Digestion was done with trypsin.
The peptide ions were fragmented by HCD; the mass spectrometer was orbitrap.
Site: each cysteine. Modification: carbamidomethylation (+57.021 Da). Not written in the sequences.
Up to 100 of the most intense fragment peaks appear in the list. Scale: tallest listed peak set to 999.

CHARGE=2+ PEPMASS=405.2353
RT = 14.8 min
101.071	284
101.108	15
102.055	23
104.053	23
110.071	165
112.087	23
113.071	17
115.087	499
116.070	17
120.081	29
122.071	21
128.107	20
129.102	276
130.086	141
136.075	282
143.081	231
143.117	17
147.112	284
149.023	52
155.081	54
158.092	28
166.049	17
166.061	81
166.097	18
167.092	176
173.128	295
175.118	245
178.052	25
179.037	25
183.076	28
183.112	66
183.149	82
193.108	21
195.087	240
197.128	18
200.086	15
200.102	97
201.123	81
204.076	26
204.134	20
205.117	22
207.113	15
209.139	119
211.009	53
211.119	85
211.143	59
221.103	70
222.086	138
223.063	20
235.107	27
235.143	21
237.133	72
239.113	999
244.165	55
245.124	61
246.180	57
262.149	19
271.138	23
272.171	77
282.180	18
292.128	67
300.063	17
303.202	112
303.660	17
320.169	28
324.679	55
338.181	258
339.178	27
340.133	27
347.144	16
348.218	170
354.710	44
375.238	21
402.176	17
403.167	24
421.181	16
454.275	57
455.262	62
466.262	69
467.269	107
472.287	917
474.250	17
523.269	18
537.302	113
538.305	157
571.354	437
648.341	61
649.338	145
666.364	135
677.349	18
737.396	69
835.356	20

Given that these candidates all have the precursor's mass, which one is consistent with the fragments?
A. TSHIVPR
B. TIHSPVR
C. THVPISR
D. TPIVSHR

C, peptide THVPISR. How many b and y ions match? 4 for A, 2 for B, 8 for C and 2 for D.

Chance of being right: 99%
Annotation: [(175.118, "y1"), (262.149, "y2"), (375.238, "y3"), (472.287, "y4"), (571.354, "y5"), (354.710, "y6++"), (239.113, "b2"), (338.181, "b3"), (158.092, "y1-NH3"), (245.124, "y2-NH3"), (454.275, "y4-H2O"), (455.262, "y4-NH3"), (221.103, "b2-H2O"), (320.169, "b3-H2O"), (211.119, "a2"), (110.071, "imm H"), (112.087, "imm R-NH3")]